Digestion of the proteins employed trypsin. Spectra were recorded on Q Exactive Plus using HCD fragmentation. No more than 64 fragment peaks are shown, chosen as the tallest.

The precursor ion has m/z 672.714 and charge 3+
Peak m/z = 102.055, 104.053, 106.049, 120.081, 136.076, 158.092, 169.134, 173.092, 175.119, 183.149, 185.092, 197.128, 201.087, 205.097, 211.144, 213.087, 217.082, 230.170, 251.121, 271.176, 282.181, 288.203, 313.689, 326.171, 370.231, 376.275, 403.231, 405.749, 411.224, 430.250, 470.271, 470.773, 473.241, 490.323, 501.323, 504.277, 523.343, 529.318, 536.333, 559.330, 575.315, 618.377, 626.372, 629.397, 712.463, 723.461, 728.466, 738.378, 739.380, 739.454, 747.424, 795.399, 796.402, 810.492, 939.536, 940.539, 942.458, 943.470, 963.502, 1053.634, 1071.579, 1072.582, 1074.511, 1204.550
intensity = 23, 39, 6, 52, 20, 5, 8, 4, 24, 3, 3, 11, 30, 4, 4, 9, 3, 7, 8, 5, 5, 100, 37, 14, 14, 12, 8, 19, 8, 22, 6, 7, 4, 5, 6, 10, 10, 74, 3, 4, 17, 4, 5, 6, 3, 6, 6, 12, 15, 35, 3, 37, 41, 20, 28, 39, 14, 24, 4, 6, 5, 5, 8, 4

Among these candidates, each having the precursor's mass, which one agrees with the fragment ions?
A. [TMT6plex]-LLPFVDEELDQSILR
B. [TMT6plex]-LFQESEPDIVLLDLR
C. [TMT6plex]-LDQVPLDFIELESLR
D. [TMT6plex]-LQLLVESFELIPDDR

B, namely [TMT6plex]-LFQESEPDIVLLDLR. b and y ions matched in the spectrum: 2 for A, 10 for B, 4 for C and 1 for D.

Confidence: 99%
Ion assignments:
immonium E 102.055
immonium F 120.081
y1-NH3 158.092
y1 175.119
cleaved tag 230.170
y2-NH3 271.176
y2 288.203
int(PDI) 326.171
y3 403.231
b2 490.323
b3 618.377
y5 629.397
y6 728.466
b4 747.424
b6 963.502
y9 1053.634